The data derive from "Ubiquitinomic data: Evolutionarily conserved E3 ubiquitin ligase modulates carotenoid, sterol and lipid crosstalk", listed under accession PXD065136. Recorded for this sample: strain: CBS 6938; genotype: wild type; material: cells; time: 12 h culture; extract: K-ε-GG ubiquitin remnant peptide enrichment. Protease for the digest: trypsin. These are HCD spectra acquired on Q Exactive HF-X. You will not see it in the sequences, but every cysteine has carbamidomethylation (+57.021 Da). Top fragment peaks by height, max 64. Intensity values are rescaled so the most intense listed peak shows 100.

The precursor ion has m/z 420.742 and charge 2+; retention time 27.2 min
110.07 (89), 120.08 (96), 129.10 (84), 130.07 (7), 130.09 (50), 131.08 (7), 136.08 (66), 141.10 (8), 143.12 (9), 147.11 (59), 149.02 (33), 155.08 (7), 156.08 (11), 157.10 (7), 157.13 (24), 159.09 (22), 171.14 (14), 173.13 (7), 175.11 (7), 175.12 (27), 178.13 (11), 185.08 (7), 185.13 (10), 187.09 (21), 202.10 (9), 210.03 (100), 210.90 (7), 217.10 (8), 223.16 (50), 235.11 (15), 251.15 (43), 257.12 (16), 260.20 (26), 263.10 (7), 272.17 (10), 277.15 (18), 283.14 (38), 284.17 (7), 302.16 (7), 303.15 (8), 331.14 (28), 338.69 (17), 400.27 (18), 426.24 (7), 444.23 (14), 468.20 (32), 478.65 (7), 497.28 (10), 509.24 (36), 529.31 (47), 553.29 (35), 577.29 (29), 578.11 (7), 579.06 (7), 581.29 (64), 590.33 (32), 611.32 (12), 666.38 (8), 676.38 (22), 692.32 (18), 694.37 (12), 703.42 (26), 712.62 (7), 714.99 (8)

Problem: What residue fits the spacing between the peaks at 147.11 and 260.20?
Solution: Taking the difference yields 113.09, in agreement with leucine or isoleucine (L/I), residue mass 113.08.

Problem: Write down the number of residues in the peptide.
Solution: Residue count: 7.

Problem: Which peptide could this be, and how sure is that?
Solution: HICGILK
Certainty: very strong, 99%

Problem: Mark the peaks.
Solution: immonium H at 110.07, y1-H2O at 129.10, b5 at 581.29, y1 at 147.11, y1-NH3 at 130.09, a2 at 223.16, b2 at 251.15, a5 at 553.29, b4 at 468.20, y5 at 590.33, ICG internal at 331.14, y6 at 703.42, y2 at 260.20, ICGI internal at 444.23, b6 at 694.37, a6 at 666.38

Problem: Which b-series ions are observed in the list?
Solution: b2, b4, b5 and b6.

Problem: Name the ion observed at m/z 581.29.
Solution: The ion observed at m/z 581.29 is b5. It represents the first 5 residues (HICGI), charge 1+.

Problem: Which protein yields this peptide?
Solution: Serine-threonine kinase receptor-associated protein (A0A0F7STB8), residues 1083 to 1089.